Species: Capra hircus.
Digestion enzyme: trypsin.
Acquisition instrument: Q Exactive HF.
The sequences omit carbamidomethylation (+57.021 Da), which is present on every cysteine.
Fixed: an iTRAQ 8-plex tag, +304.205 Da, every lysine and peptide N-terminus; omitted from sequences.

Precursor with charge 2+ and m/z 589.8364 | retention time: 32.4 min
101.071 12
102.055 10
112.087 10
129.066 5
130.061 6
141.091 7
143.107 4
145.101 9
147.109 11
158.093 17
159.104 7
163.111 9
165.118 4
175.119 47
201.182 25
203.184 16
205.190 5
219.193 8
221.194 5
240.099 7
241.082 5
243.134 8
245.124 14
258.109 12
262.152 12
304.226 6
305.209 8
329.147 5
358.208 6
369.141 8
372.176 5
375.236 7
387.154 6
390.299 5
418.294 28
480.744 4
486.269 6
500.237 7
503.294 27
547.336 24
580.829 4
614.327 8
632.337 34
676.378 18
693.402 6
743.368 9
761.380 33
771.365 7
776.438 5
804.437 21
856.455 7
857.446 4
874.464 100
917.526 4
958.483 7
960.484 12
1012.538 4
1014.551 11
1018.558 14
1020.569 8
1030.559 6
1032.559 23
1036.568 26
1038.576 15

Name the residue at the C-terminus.
Arginine, symbol R.

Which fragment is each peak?
175.12 y1, 262.15 y2, 375.24 y3, 503.29 y4, 632.34 y5, 761.38 y6, 418.29 b1, 547.34 b2, 676.38 b3, 804.44 b4, 917.53 b5, 158.09 y1-NH3, 245.12 y2-NH3, 358.21 y3-NH3, 486.27 y4-NH3, 614.33 y5-H2O, 743.37 y6-H2O, 390.30 a1, 580.83 precursor-H2O++, 369.14 internal-EEQ-H2O, 387.15 internal-EEQ, 500.24 internal-EEQL, 101.07 Q immonium, 102.06 E immonium, 112.09 R-NH3 immonium

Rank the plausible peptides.
#1 LEEQLSR (0.99)

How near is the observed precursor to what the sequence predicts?
The error is -2.3 ppm relative to the theoretical m/z of 589.8378.

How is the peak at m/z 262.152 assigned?
It is y2 at m/z 262.152: the last 2 residues (SR), charge 1+.

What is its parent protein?
Unconventional myosin-XVIIIa (A0A8C2SL12), residues 1651 to 1657 (not unique: other genes encoding it, 12).

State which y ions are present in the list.
y1, y2, y3, y4, y5 and y6.